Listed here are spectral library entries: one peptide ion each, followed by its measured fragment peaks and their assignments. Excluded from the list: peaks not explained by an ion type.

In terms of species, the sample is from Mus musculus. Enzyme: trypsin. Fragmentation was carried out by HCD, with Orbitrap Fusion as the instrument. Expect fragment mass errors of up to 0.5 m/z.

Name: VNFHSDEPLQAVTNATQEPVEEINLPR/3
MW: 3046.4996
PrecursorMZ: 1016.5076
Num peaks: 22
272.2 263 y2
499.3 177 y4
534.0 152 y9^2
584.5 213 b10^2
612.4 94 y5
620.0 282 b11^2
741.4 125 y6
812.7 275 b15^2
829.4 243 b7
870.5 154 y7
991.7 136 b18^2
1066.6 999 y9
1067.6 415 y9 M+1
1167.5 154 b10
1195.6 329 y10
1196.7 151 y10 M+1
1238.6 219 b11
1323.7 192 y11
1324.7 101 y11 M+1
1337.6 176 b12
1338.7 104 b12 M+1
1424.8 107 y12
Certainty: confident

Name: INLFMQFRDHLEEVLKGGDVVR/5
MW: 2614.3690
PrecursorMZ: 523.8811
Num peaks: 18
120.2 196 Imm-F
175.2 151 y1
200.3 565 a2
211.3 115 b2-NH3
228.2 327 b2
341.3 77 b3
366.0 248 y7^2
373.4 222 y3
472.1 108 y9^2
602.5 999 y6
603.4 395 y6 M+1
666.6 303 y17^3
710.2 661 y18^3 or b18^3
717.0 246 y13-H2O^2
730.5 423 y7
759.3 770 y19^3
843.5 260 y8
844.5 125 y8 M+1
Certainty: confident

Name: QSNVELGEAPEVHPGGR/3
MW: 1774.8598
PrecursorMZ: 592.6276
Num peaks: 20
199.1 169 b2-NH3
216.1 150 b2
313.1 269 b3-NH3
386.2 754 y4
387.2 191 y4 M+1
412.2 242 b4-NH3
424.9 999 y8^2
460.4 440 y9^2
523.3 386 y5
553.5 476 y11^2
586.7 504 prec-H2O^3
609.8 177 y12^2
622.4 190 y6
674.7 215 y13^2
751.5 163 y7
839.4 122 b8-H2O
848.4 705 y8
849.4 360 y8 M+1
919.5 190 y9
1105.6 163 y11
Certainty: confident